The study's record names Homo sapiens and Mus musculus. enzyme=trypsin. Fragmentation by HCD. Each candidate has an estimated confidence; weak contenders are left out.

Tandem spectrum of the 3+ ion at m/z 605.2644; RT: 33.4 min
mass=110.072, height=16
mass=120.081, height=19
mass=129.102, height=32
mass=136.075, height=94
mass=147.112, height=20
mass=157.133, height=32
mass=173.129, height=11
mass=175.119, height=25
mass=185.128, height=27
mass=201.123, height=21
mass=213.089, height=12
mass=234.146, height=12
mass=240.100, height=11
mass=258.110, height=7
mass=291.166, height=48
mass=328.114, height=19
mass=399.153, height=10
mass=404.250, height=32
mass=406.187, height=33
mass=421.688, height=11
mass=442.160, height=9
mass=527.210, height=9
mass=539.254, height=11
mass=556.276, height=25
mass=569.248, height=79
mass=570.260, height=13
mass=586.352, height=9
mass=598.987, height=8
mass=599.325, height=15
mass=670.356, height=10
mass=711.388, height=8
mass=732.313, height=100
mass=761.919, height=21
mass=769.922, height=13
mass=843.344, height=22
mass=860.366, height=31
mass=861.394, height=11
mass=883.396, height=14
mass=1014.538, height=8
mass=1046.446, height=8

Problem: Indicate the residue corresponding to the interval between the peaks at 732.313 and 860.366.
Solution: Spacing 128.053 -> glutamine (Q), residue mass 128.059.

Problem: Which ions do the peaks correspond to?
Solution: y1 +R at 175.119; y3 +CQ at 406.187; y4 +Y at 569.248; y5 +Y at 732.313; y6 +Q at 860.366; y8 +DA at 1046.446; b2 +AL at 185.128; b5 +EQN at 556.276; y6-NH3 at 843.344; b5-NH3 at 539.254; a2 at 157.133; PD internal at 213.089; EQ internal at 258.110; PDD internal at 328.114; PDDA internal at 399.153; NPDD internal at 442.160; PDDAQ internal at 527.210; Imm-Y at 136.075

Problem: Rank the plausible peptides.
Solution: ALEQNPDDAQYYCQR, 0.99